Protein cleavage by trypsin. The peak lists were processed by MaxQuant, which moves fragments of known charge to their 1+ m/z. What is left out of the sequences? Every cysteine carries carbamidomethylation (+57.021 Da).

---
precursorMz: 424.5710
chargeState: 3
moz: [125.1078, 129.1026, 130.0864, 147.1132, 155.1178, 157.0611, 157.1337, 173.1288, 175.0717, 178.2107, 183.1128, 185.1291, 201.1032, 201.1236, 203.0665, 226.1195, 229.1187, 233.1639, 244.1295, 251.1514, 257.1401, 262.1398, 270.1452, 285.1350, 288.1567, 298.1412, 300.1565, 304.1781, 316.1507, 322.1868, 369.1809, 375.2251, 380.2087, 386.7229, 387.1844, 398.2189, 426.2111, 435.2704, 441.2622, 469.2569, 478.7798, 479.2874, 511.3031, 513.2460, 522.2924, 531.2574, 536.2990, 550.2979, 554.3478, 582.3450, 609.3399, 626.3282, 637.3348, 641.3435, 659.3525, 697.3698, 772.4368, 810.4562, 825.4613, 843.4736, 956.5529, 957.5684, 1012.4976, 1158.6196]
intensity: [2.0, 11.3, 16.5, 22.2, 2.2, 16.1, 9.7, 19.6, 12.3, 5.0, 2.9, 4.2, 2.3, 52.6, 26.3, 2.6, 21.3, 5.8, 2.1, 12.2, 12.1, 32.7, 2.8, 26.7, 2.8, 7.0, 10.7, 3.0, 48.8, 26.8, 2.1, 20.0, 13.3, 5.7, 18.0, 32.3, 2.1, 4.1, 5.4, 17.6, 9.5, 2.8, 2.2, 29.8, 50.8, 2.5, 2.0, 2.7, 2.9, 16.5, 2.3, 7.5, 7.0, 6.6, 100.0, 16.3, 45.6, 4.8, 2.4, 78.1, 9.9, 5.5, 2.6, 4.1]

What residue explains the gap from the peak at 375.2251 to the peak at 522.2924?
gap=147.0673; residue=phenylalanine (F); residue mass=147.0684

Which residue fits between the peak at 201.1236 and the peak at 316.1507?
Taking the difference yields 115.0271, in agreement with aspartate (D), residue mass 115.0269.

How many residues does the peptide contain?
A total of 11 residues.

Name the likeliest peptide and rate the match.
LSDLAIHFLDK, confident

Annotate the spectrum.
y1-H2O+ (129.1026), y1-NH3+ (130.0864), y1+ (147.1132), internal-LA-CO (157.1337), a2+ (173.1288), internal-SD-CO (175.0717), b2-H2O+ (183.1128), internal-LA (185.1291), b2+ (201.1236), internal-SD (203.0665), internal-DL (229.1187), y2-H2O+ (244.1295), internal-IH (251.1514), internal-HF-CO (257.1401), y2+ (262.1398), internal-HF (285.1350), a3+ (288.1567), b3-H2O+ (298.1412), internal-DLA (300.1565), b3+ (316.1507), internal-AIH (322.1868), y3+ (375.2251), y6++ (386.7229), internal-IHF (398.2189), internal-LAIH (435.2704), internal-AIHF (469.2569), y8++ (478.7798), internal-IHFL (511.3031), internal-HFLD (513.2460), y4+ (522.2924), y9++ (536.2990), y5-H2O+ (641.3435), y5+ (659.3525), y6+ (772.4368), y7-H2O+ (825.4613), y7+ (843.4736), y8+ (956.5529), y10+ (1158.6196)